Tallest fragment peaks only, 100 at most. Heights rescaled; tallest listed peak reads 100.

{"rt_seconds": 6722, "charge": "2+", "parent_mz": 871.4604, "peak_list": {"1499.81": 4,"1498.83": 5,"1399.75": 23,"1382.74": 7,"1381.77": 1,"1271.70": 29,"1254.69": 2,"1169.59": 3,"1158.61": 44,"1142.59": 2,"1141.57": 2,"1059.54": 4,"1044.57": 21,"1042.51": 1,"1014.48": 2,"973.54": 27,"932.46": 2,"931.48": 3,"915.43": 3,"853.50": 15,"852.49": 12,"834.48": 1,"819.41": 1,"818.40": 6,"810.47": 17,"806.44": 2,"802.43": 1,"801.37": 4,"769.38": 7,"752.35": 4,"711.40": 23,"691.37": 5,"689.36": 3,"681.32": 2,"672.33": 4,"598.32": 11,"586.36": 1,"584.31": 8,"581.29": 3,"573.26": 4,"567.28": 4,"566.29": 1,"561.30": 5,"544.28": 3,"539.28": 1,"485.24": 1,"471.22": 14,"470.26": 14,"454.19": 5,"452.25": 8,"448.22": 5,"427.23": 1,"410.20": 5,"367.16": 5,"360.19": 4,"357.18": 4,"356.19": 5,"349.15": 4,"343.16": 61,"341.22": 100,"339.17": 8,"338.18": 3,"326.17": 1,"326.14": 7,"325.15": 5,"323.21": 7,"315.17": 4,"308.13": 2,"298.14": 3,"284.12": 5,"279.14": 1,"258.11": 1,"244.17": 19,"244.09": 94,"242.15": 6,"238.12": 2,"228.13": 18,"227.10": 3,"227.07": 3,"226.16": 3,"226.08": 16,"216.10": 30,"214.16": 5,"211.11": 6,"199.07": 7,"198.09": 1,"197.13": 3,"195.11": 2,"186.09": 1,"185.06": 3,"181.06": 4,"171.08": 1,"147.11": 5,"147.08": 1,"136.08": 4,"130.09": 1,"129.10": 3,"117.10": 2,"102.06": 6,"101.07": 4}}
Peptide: NEVQLNAYVLQEPPK (99%)
Mods: none
Calculated mass: 1740.9046 Da
Error: +0.9 ppm
Matched intensity: 83%
Bonds covered: 13 of 14
Protein's organism: Homo sapiens
Peaks accounted for:
- y1, 147.11
- y2, 244.17
- y3, 341.22
- y4, 470.26
- y5, 598.32
- y6, 711.40
- y7, 810.47
- y8, 973.54
- y9, 1044.57
- y10, 1158.61
- y11, 1271.70
- y12, 1399.75
- y13, 1498.83
- b2, 244.09
- b3, 343.16
- b4, 471.22
- b5, 584.31
- b7, 769.38
- y1-H2O, 129.10
- y1-NH3, 130.09
- y2-H2O, 226.16
- y3-H2O, 323.21
- y4-H2O, 452.25
- y5-NH3, 581.29
- y12-NH3, 1382.74
- y12-H2O(2+), 691.37
- b2-H2O, 226.08
- b2-NH3, 227.07
- b3-H2O, 325.15
- b3-NH3, 326.14
- b4-NH3, 454.19
- b5-H2O, 566.29
- b5-NH3, 567.28
- b6-NH3, 681.32
- b8-NH3, 915.43
- b9-NH3, 1014.48
- a2, 216.10
- a3, 315.17
- internal NA, 186.09
- internal PP, 195.11
- internal QL-CO, 214.16
- internal EP, 227.10
- internal VQ, 228.13
- internal QL, 242.15
- internal QE, 258.11
- internal EVQ-H2O, 339.17
- internal NAY, 349.15
- internal QLN, 356.19
- internal EVQ, 357.18
- internal QLNA, 427.23
- internal NAYV, 448.22
- Imm-Q, 101.07
- Imm-E, 102.06
- Imm-Y, 136.08

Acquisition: Species of origin: Homo sapiens. Sample details: method: Q Exactive, LC-MS/MS. Digestion: trypsin. Fragment ions were generated by HCD.